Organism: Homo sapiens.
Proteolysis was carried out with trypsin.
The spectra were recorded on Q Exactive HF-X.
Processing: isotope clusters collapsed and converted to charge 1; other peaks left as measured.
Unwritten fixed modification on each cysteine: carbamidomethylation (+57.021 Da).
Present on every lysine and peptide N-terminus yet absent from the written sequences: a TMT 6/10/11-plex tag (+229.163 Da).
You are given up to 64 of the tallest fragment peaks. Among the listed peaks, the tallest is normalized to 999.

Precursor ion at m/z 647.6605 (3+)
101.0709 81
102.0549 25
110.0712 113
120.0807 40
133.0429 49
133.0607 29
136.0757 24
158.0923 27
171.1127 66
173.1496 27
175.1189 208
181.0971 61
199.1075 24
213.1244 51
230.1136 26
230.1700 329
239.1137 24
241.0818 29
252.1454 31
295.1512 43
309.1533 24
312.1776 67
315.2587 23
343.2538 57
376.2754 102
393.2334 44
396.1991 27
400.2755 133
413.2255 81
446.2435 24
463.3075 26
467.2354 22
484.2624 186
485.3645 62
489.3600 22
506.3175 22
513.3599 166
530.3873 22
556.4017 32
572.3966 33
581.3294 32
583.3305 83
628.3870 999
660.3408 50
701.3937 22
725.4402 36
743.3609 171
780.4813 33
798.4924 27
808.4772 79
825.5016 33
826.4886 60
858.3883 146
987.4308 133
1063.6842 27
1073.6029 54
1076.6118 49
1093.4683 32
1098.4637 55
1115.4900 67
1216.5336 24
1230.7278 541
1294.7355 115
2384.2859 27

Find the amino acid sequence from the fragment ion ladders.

A neutral mass of 1939.960 Da follows from the precursor at m/z 647.6605 with charge 3+.

We read the y series from the C-terminus, starting from water plus a proton (19.018):
y1 175.1189: +156.1011 = R
y2 312.1776: +137.0587 = H
y3 413.2255: +101.0479 = T
y4 484.2624: +71.0369 = A
y5 583.3305: +99.0681 = V
y6 743.3609: +160.0304 = C(+57.02)
y7 858.3883: +115.0274 = D
y8 987.4308: +129.0425 = E
y9 1115.4900: +128.0592 = Q
y10 1216.5336: +101.0436 = T
From the last y ion up to MH+: 724.43 = an unresolved gap

b series, N-terminal residue first, counted from a proton (1.007):
b1 343.2538: +342.2465 = L/I with the terminal +229.16
b2 400.2755: +57.0217 = G
b3 513.3599: +113.0844 = L/I
b4 628.3870: +115.0271 = D
b5 725.4402: +97.0532 = P
b6 826.4886: +101.0484 = T

Calculated mass 1939.962 Da; matched peptide LGLDPTQEDCVATHR. These steps cannot tell L from I.

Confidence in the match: 99%
Fragment matches:
628.3870,b4
230.1700,intact tag
175.1189,y1
484.2624,y4
743.3609,y6
513.3599,b3
858.3883,y7
987.4308,y8
400.2755,b2
110.0712,H immonium
583.3305,y5
101.0709,Q immonium
413.2255,y3
808.4772,b6-H2O
312.1776,y2
1115.4900,y9
171.1127,internal GL
485.3645,a3
181.0971,internal PT-H2O
826.4886,b6
343.2538,b1
1098.4637,y9-NH3
133.0429,C(cam) immonium
295.1512,y2-NH3
725.4402,b5
158.0923,y1-NH3
396.1991,y3-NH3
798.4924,a6
230.1136,internal TQ
102.0549,E immonium
1216.5336,y10
239.1137,internal TH
199.1075,internal PT
315.2587,a1
467.2354,y4-NH3